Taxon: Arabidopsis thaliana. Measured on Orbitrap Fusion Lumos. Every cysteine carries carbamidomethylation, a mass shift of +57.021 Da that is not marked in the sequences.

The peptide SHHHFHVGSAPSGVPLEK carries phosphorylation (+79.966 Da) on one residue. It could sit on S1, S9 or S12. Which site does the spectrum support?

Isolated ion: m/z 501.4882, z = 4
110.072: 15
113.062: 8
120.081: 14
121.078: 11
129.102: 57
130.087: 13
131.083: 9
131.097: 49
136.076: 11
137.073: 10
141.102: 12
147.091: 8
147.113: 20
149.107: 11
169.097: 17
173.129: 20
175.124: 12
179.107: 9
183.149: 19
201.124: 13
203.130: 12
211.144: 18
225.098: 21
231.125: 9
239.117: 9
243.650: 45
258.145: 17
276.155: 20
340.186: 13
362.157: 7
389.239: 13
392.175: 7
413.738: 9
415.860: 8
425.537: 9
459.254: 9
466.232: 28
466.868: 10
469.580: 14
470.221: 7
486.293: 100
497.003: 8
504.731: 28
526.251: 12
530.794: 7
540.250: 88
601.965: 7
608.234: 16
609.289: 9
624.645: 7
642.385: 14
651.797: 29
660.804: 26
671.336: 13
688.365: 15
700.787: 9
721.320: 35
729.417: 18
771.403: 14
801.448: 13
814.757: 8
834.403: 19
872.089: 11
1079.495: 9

The modified residue is S9: SHHHFHVGS[Phospho]APSGVPLEK. Compatible with y8²⁺ at 413.738 and y7 at 729.417: S9. Not compatible: S12. Agreement with b2 at 225.098, b3 at 362.157 and b8²⁺ at 470.221 is found for S9 but not for S1.

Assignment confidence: near certain, 99%
Peak labels:
m/z 147.113: y1
m/z 276.155: y2
m/z 389.239: y3
m/z 486.293: y4
m/z 243.650: y4²⁺
m/z 642.385: y6
m/z 729.417: y7
m/z 413.738: y8²⁺
m/z 225.098: b2
m/z 362.157: b3
m/z 392.175: b6²⁺
m/z 470.221: b8²⁺
m/z 129.102: y1-H2O
m/z 130.087: y1-NH3
m/z 258.145: y2-H2O
m/z 504.731: b9-H3PO4²⁺
m/z 1079.495: b10-H3PO4
m/z 540.250: b10-H3PO4²⁺
m/z 660.804: b13-H3PO4²⁺
m/z 700.787: b13-H2O²⁺
m/z 141.102: internal AP-CO
m/z 169.097: internal AP
m/z 183.149: internal PL-CO
m/z 211.144: internal PL
m/z 340.186: internal PLE
m/z 110.072: immonium H
m/z 120.081: immonium F